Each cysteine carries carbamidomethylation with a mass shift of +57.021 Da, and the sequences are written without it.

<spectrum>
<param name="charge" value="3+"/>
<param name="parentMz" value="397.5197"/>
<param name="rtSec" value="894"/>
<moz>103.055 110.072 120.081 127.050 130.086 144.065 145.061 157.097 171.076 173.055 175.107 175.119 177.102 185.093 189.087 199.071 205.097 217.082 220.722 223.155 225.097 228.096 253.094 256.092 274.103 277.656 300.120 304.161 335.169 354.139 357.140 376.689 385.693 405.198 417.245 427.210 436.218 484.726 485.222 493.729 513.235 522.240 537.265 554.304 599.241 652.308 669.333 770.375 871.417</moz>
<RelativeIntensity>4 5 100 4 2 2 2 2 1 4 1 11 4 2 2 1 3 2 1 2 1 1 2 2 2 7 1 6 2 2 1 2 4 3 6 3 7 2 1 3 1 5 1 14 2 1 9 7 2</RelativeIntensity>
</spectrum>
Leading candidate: FGDTTDHIER
Probability: 0.99
Modifications: none; Chemical formula: C50H75N15O19; Theoretical neutral mass: 1189.5364 Da; Bonds covered: 9 of 9; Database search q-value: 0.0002; Protein: Hemopexin (hpxa, A0A1S3PQV6); Taxon: Salmo salar; Observed mass: 1189.537 Da; Order taken from the database: none
Assigned peaks:
110.072,immonium H
120.081,immonium F
145.061,int GD-CO
173.055,int GD
175.119,y1
177.102,a2
189.087,int DT-CO
199.071,int DT-H2O
205.097,b2
217.082,int DT
225.097,int DH-CO
253.094,int DH
256.092,int GDT-H2O
274.103,int GDT
277.656,y4²⁺
304.161,y2
335.169,y5²⁺
354.139,int TDH
376.689,y6-H2O²⁺
385.693,y6²⁺
417.245,y3
427.210,y7-H2O²⁺
436.218,y7²⁺
484.726,y8-H2O²⁺
485.222,y8-NH3²⁺
493.729,y8²⁺
513.235,y9-H2O²⁺
522.240,y9²⁺
554.304,y4
652.308,y5-NH3
669.333,y5
770.375,y6

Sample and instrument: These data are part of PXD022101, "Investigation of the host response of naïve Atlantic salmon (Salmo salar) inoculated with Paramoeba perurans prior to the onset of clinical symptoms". Derived from Salmo salar. Proteins were digested with trypsin. The measurements used Q Exactive as the mass spectrometer and HCD for fragmentation.